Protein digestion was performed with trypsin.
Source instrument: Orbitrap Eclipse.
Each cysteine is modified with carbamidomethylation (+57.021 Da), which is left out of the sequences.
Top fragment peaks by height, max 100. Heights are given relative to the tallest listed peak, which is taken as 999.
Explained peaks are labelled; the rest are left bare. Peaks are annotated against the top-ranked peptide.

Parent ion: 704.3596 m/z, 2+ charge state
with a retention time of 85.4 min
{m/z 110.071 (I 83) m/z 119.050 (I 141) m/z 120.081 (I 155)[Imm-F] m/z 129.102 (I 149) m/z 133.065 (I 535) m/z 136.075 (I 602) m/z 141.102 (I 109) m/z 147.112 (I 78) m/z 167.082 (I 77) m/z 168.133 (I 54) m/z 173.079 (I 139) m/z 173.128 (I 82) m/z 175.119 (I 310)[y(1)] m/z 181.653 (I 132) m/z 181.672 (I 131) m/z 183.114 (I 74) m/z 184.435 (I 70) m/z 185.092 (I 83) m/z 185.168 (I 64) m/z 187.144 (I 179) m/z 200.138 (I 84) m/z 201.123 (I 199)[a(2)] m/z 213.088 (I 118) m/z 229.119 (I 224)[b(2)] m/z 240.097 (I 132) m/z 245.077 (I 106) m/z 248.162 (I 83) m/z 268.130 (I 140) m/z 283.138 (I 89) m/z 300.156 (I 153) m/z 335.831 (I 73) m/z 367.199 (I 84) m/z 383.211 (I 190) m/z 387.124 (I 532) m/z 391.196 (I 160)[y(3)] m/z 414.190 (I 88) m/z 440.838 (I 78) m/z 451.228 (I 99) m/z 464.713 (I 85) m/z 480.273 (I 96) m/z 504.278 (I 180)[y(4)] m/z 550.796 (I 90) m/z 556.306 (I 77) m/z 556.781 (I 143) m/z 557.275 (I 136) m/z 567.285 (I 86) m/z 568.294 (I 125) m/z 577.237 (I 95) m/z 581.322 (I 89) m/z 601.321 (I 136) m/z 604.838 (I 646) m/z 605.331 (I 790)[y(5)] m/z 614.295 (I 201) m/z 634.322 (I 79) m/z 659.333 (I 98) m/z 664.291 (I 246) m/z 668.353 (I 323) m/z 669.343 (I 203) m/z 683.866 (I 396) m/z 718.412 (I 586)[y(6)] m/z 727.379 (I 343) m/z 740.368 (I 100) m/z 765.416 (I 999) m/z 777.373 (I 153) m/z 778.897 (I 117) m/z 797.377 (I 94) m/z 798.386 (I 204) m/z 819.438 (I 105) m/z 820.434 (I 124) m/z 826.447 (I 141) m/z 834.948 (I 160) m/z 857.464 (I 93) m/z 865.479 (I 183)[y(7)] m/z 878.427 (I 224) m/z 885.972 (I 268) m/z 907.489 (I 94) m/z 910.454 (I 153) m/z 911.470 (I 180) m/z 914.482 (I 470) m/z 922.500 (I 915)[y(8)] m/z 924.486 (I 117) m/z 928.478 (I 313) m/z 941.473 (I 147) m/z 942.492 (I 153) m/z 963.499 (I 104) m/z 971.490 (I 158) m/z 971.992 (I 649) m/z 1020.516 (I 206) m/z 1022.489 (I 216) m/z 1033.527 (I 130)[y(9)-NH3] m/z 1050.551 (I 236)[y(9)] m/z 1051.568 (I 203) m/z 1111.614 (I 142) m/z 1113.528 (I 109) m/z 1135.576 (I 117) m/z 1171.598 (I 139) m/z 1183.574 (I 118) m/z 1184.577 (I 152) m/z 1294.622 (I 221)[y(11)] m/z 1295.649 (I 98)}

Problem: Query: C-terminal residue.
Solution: Arginine (R).

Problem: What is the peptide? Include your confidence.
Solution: IDEQGFITLTDR, probability 0.99

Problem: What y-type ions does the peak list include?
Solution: y1, y3, y4, y5, y6, y7, y8, y9 and y11.